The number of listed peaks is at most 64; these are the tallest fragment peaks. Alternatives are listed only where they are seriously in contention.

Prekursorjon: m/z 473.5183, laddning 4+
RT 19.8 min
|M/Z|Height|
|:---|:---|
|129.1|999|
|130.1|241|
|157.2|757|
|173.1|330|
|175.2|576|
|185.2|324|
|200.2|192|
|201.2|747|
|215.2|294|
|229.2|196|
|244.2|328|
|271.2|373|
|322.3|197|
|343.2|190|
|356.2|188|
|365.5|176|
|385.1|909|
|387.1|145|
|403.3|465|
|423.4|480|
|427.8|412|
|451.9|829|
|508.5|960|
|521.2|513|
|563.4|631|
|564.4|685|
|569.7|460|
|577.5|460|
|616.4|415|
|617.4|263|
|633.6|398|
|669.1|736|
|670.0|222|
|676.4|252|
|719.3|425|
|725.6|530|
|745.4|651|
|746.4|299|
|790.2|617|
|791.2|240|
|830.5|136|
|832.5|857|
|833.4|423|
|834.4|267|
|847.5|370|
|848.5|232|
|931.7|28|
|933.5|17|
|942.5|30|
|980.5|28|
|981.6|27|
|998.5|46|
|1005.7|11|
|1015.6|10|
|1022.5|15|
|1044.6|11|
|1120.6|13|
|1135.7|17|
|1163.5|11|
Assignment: ALKEIAIHIGDRDNAVR [99%]
Mods: none
Molecular formula: C81H139N27O25
Calculated monoisotopic mass: 1890.0435 Da
Mass error: +0.3 ppm
Intensity explained: 35%
Backbone bonds with an ion: 11 of 16
Source protein: Cytoskeleton-associated protein 5 (Ckap5, A2AGT5)
Residues: 1367-1383
Precursor neutral mass: 1890.044 Da
Peaks accounted for: y3 2+ at 173.1; y1 at 175.2; b2 at 185.2; y10 3+ at 385.1; y7 2+ at 423.4; y8 2+ at 451.9; y9 2+ at 508.5; y15 3+ at 569.7; y11 2+ at 633.6; y12 2+ at 669.1; y13 2+ at 725.6; y14 2+ at 790.2; y9-NH3 at 998.5; y9 at 1015.6

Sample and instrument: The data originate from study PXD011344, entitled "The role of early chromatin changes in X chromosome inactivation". Source species: Mus musculus. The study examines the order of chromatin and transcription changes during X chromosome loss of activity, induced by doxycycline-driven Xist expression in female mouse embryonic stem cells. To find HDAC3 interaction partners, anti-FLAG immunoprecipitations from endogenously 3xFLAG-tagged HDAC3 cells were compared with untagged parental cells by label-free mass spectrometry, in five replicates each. Sample conditions: strain: TX1072 female embryonic stem cell line or derived clone; material: embryonic stem cell nuclear extract; extract: anti-FLAG immunoprecipitation, on-bead digest. The peptides result from digestion with trypsin. How were the spectra acquired? On Orbitrap Fusion, using HCD. MS2 resolution: low (0.5 m/z tolerance).